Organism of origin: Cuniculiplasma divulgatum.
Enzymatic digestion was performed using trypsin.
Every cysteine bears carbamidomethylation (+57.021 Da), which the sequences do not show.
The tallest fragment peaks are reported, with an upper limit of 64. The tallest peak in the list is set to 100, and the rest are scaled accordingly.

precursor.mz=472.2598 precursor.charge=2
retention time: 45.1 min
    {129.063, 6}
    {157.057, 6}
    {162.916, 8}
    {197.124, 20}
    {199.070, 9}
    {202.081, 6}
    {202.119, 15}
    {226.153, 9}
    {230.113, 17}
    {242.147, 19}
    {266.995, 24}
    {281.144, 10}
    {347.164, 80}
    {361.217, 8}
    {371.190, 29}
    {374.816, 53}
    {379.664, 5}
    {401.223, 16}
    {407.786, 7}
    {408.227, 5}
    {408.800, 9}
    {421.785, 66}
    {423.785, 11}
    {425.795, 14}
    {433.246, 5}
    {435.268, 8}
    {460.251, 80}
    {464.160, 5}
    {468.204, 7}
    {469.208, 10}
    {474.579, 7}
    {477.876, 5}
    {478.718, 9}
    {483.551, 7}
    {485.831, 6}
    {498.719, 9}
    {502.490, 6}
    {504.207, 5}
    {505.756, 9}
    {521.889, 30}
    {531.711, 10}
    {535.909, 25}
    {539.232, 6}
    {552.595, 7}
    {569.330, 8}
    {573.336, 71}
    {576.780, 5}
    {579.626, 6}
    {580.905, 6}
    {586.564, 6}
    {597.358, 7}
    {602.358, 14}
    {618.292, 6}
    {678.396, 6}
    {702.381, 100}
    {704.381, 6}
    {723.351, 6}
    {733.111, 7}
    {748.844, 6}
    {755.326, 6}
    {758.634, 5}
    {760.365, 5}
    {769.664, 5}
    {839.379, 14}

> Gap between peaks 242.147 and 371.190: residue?
The separation is 129.043, consistent with glutamate (E) at residue mass 129.043.

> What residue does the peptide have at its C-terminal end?
Arginine, written R.

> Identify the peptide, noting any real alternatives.
1. AAVELIGDR	90%

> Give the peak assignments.
242.147 b3+, 347.164 y3+, 371.190 b4+, 401.223 y7++, 460.251 y4+, 573.336 y5+, 597.358 b6+, 702.381 y6+

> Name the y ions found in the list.
y3, y4, y5, y6 and y7.

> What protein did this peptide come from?
UspA family nucleotide-binding protein (CSP5_1164, A0A1N5UYA8), residues 68 to 76 (not unique: other genes encoding it, 1).

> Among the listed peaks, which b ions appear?
b3, b4 and b6.